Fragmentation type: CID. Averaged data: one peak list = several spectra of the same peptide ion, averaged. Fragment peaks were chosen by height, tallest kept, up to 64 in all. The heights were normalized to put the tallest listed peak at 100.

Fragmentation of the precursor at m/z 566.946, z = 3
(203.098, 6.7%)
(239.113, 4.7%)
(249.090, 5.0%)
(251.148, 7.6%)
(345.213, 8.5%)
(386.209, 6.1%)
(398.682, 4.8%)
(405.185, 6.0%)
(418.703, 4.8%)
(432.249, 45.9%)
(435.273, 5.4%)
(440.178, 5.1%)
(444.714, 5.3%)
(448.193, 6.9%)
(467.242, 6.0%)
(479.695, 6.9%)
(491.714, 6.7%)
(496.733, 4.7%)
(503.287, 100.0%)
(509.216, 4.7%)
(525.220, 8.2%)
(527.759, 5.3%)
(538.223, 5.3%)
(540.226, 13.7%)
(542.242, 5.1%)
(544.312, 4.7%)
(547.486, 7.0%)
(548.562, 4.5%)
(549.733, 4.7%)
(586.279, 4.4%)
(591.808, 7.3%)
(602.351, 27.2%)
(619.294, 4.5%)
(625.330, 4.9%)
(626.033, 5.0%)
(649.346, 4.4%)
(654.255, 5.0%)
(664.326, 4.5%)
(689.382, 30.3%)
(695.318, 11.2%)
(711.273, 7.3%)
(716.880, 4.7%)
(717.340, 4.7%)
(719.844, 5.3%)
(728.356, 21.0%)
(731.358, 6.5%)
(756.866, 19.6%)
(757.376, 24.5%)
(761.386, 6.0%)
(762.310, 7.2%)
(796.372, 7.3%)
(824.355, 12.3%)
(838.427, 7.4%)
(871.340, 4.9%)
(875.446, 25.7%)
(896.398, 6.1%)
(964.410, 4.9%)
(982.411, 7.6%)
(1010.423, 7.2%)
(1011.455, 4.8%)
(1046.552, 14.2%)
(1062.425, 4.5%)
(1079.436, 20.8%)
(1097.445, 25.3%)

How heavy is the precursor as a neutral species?
1697.816 Da, found by subtracting 1.00728 from the m/z and multiplying the difference by 3.

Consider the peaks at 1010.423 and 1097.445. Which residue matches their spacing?
Spacing 87.022 -> serine (S), residue mass 87.032.

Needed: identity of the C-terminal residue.
Arginine, symbol R.

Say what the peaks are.
y3 (345.213), y4 (432.249), y5 (503.287), y6 (602.351), y7 (689.382), y9 (875.446), y12++ (591.808), y14++ (728.356), y15++ (756.866), b6 (654.255), b7 (711.273), b8 (824.355), b10 (1010.423), b11 (1097.445), y14-NH3++ (719.844), b11-H2O (1079.436), b11-H2O++ (540.226), a8 (796.372), a10 (982.411), int LH (251.148), y15++ iso1 (757.376)

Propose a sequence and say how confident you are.
  DAGC(cam)LHGLGESVASVAR | 99%